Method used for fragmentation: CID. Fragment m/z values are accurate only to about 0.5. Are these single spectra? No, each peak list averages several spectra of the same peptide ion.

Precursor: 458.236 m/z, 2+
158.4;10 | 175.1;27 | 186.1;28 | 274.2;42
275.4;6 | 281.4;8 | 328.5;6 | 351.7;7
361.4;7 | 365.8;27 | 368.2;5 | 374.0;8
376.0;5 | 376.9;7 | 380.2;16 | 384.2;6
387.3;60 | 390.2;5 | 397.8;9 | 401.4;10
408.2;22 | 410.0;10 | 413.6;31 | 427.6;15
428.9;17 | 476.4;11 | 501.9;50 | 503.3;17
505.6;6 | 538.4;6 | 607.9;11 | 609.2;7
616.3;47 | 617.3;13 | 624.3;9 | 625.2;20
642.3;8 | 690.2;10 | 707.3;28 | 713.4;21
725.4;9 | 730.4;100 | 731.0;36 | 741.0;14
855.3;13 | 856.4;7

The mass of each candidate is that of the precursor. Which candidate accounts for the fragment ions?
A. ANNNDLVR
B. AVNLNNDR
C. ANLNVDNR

Option A, ANNNDLVR. Matched b and y ions per candidate: 10 for A, 3 for B and 8 for C.

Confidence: firm
Assignments: y6 (730.4) | y3 (387.3) | y5 (616.3) | y2 (274.2) | b2 (186.1) | y1 (175.1) | y6++ (365.8) | y6-NH3 or a7 (713.4) | b6-NH3 (625.2) | y5 isotope (617.3) | b6-H2O (624.3) | b6 (642.3)